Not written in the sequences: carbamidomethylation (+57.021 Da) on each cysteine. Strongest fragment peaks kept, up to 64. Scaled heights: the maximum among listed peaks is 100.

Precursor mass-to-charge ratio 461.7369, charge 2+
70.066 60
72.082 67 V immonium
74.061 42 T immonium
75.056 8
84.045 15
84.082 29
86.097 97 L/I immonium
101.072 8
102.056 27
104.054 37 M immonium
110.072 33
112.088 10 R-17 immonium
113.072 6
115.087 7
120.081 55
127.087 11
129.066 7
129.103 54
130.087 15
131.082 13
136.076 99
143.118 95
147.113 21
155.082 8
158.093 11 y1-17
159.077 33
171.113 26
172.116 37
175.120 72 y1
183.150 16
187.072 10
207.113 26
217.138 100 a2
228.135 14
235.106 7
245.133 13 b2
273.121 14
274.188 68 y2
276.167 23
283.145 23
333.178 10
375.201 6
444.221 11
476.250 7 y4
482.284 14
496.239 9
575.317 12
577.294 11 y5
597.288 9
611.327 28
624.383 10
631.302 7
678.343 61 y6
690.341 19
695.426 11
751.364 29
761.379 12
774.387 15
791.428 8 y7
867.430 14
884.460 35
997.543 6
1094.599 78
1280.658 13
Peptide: MITTSDVR
Estimated probability: 0.99
Other possibilities: none in contention
Elemental formula: C37H67N11O14S
Error: +0.3 ppm
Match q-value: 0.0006
Protein match: Transaldolase (tal2, A0ABY3ZE15)
Location: 79-86
Organism: Streptomyces rimosus
Neutral mass: 921.459 Da
Order not fixed by the main ion series: S5-D6

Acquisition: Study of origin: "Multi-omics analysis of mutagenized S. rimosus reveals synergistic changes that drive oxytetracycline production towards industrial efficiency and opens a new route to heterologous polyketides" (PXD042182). The sample was taken from Streptomyces rimosus subsp. rimosus. Conditions of this sample: material: cells. Digested with trypsin. Instrument: Q Exactive HF. These are deconvoluted peaks, so an ion of higher charge, the precursor included, can appear at its 1+ m/z.